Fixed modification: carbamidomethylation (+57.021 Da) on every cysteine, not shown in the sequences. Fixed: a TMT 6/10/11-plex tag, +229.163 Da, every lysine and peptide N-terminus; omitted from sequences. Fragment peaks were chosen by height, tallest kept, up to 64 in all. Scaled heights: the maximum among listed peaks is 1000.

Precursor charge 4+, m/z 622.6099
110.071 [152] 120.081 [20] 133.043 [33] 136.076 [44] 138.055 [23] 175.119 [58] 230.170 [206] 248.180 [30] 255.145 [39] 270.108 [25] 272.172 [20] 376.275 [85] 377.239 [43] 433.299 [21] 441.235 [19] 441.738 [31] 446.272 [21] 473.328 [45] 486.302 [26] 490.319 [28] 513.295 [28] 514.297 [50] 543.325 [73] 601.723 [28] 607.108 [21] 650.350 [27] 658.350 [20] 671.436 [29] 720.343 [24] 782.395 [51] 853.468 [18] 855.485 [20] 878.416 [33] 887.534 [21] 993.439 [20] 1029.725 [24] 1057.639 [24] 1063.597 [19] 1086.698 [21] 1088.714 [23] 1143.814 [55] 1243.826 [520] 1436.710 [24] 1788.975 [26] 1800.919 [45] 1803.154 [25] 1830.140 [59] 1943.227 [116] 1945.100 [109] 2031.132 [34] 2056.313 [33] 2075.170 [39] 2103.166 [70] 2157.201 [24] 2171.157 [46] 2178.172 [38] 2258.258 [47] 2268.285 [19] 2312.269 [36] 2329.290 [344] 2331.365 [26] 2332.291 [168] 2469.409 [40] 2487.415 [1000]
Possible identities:
1. TFEELKKHEDSAIPR [probable]
Monoisotopic mass: 2486.4102 Da
Mass error: +0.1 ppm
Share of listed intensity explained: 41%
Cleavages seen: 6 of 14
Protein: Cell division cycle 5-like protein (CDC5L, Q99459)
Residues: 751-765
Order taken from the database: F2-E9, S11-A12
What each peak is:
110.071 [152](immonium H) 120.081 [20](immonium F) 133.043 [33](unassigned) 136.076 [44](unassigned) 138.055 [23](unassigned) 175.119 [58](y1+) 230.170 [206](intact tag) 248.180 [30](unassigned) 255.145 [39](y2-NH3+) 270.108 [25](unassigned) 272.172 [20](y2+) 376.275 [85](unassigned) 377.239 [43](unassigned) 433.299 [21](unassigned) 441.235 [19](unassigned) 441.738 [31](unassigned) 446.272 [21](unassigned) 473.328 [45](unassigned) 486.302 [26](unassigned) 490.319 [28](unassigned) 513.295 [28](unassigned) 514.297 [50](unassigned) 543.325 [73](y5+) 601.723 [28](unassigned) 607.108 [21](unassigned) 650.350 [27](unassigned) 658.350 [20](y6+) 671.436 [29](unassigned) 720.343 [24](unassigned) 782.395 [51](unassigned) 853.468 [18](unassigned) 855.485 [20](unassigned) 878.416 [33](unassigned) 887.534 [21](unassigned) 993.439 [20](unassigned) 1029.725 [24](unassigned) 1057.639 [24](unassigned) 1063.597 [19](unassigned) 1086.698 [21](unassigned) 1088.714 [23](unassigned) 1143.814 [55](unassigned) 1243.826 [520](unassigned) 1436.710 [24](unassigned) 1788.975 [26](unassigned) 1800.919 [45](unassigned) 1803.154 [25](unassigned) 1830.140 [59](unassigned) 1943.227 [116](unassigned) 1945.100 [109](b10+) 2031.132 [34](unassigned) 2056.313 [33](unassigned) 2075.170 [39](a12+) 2103.166 [70](b12+) 2157.201 [24](y14+) 2171.157 [46](unassigned) 2178.172 [38](unassigned) 2258.258 [47](unassigned) 2268.285 [19](unassigned) 2312.269 [36](unassigned) 2329.290 [344](unassigned) 2331.365 [26](unassigned) 2332.291 [168](unassigned) 2469.409 [40](unassigned) 2487.415 [1000](precursor+)

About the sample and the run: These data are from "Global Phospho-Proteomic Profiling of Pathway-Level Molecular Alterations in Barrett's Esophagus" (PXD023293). The biological source of the sample is Homo sapiens. Sample conditions: material: esophageal biopsy; multiplexed: Barrett's esophagus, paired adjacent normal and non-Barrett's control biopsies. Digested with trypsin. These spectra were measured on Q Exactive HF-X. Fragment peaks have been charge-reduced to 1+ wherever their charge could be determined.